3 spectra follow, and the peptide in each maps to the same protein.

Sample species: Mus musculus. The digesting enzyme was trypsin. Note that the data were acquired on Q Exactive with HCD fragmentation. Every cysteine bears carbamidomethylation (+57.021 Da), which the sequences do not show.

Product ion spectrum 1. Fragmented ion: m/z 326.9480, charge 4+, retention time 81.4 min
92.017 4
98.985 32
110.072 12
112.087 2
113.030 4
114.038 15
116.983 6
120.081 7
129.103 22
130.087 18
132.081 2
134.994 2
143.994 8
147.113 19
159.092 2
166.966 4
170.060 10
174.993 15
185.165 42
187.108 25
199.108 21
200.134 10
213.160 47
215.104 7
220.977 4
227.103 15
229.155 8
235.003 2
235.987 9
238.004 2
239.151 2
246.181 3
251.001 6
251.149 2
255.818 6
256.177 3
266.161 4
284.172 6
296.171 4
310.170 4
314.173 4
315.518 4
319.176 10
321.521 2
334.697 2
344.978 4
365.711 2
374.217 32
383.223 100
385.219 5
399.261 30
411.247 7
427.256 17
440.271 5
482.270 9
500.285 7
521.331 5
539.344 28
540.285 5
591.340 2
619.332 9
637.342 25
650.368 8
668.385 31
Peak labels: 110.07 imm H, 112.09 imm R-NH3, 129.10 y1-H2O, 130.09 y1-NH3, 147.11 y1, 185.17 a2, 187.11 int(VD-CO), 199.11 int(PE-CO), 213.16 b2, 215.10 int(VD), 227.10 int(PE), 255.82 y6^3, 256.18 int(VR), 266.16 y2-H2O, 284.17 y2, 314.17 int(VDV), 334.70 y5^2, 374.22 y6-H2O^2, 383.22 y6^2, 385.22 int(EVR), 399.26 a4, 427.26 b4, 440.27 y3, 482.27 int(PEVR), 521.33 y4-H2O, 539.34 y4, 619.33 int(PEVRH), 668.39 y5
First choice: LVDVLPEVRHK
How sure: 0.99

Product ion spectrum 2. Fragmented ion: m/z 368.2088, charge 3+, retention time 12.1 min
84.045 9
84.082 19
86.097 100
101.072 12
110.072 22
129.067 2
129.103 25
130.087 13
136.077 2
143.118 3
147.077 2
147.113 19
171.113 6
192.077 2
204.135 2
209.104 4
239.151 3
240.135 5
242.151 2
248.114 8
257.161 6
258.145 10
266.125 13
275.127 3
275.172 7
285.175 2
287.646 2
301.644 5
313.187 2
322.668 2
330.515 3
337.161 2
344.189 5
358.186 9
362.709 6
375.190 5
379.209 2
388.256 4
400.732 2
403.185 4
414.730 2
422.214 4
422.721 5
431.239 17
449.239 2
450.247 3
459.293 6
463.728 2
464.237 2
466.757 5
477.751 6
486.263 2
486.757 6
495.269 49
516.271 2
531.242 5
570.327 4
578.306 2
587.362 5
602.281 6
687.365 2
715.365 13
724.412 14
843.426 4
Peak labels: 84.05 imm Q-NH3, 84.08 imm K-NH3, 86.10 imm L/I, 101.07 imm Q, 110.07 imm H, 129.07 int(GA), 129.10 y1-H2O, 130.09 y1-NH3, 143.12 a2, 147.11 y1, 171.11 b2, 209.10 int(AH), 242.15 b3, 257.16 y2-H2O, 258.15 y2-NH3, 266.13 int(HQ), 275.13 int(HH), 275.17 y2, 313.19 int(QAL), 322.67 b6^2, 330.52 y9^3, 337.16 int(HQA), 358.19 b7^2, 362.71 y6^2, 379.21 b4, 388.26 y3, 403.19 int(HHQ), 414.73 b8^2, 431.24 y7^2, 450.25 int(HQAL), 459.29 y4, 466.76 y8^2, 486.76 y9-NH3^2, 495.27 y9^2, 516.27 b5, 570.33 y5-NH3, 687.37 a7, 715.37 b7, 724.41 y6
First choice: LGAHHQALQK
How sure: 0.99

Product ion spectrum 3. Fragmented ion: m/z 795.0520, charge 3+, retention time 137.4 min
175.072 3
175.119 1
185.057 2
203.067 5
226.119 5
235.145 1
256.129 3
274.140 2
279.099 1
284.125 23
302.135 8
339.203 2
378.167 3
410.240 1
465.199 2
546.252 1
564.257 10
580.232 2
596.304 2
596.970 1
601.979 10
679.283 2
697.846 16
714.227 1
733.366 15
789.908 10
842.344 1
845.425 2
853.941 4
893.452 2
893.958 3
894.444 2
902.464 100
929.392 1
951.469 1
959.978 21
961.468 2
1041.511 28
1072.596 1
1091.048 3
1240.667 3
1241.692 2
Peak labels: 175.07 a2, 175.12 y1, 185.06 b2-H2O, 203.07 b2, 226.12 int(PQ), 274.14 a3, 279.10 int(YD), 284.13 b3-H2O, 302.14 b3, 339.20 int(PQL), 378.17 int(VYD), 410.24 int(PQLA), 465.20 b4, 546.25 y5-H2O, 564.26 y5, 580.23 b5, 679.28 y6, 697.85 y12^2, 733.37 y13^2, 789.91 y14^2, 842.34 y7, 845.43 y15-NH3^2, 853.94 y15^2, 893.45 y16-H2O^2, 893.96 y16-NH3^2, 902.46 y16^2, 951.47 y17-NH3^2, 959.98 y17^2, 1041.51 y18^2, 1091.05 y19^2
First choice: DSVYDPQLAPLRVSYDAASCR
How sure: 0.99

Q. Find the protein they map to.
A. Carbonic anhydrase 5A, mitochondrial (Ca5a, P23589).

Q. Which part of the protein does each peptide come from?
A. DSVYDPQLAPLRVSYDAASCR (67-87), LGAHHQALQK (180-189), LVDVLPEVRHK (190-200).

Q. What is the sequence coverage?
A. Out of 299 residues, 42; that is 14%.